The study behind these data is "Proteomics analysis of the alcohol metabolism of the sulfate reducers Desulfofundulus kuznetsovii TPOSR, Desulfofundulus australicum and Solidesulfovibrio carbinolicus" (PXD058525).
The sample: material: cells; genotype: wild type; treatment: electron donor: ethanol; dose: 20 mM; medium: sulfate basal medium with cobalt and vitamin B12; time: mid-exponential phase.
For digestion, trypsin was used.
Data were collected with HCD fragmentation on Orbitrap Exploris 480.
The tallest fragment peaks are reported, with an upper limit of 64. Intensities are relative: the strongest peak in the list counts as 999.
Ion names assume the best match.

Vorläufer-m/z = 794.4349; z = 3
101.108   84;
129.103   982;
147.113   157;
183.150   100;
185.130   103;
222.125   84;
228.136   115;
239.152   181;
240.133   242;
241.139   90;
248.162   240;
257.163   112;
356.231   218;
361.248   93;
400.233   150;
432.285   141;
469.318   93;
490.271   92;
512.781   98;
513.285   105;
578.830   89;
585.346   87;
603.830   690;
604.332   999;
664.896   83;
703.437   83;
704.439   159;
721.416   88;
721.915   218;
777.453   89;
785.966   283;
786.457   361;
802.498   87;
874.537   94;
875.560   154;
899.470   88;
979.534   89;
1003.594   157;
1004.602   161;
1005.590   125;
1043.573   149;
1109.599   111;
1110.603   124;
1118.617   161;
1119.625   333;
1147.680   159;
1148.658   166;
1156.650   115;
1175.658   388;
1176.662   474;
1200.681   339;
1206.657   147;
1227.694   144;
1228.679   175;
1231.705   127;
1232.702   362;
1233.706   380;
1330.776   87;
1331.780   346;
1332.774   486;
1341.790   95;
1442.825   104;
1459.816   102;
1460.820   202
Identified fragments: 400.233 y4; 899.470 y9; 1109.599 y11; 1206.657 y12; 603.830 y12^2; 185.130 b2; 979.534 b9; 490.271 b9^2; 1175.658 b11; 777.453 b15^2; 604.332 y12^2 M+1; 1110.603 y11 M+1; 1176.662 b11 M+1
Candidate: LAVENRPQAPVPPLAEALDAPGR
Estimated probability: 90%
Mods: none | Chemical formula: C105H173N31O32 | Precursor error: -1.4 ppm | Intensity explained: 27% | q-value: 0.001 | Protein: AlgX/AlgJ SGNH hydrolase-like domain-containing protein (C3Y92_16205, A0A4P6I419) | Observed mass: 2380.283 Da
Apparently also in the isolation window: KQVLDEAVSALALTK (2+, m/z 793.47): 147.113 y1; 248.162 y2; 257.163 b2; 356.231 b3; 361.248 y3; 432.285 y4; 469.318 b4; 703.437 y7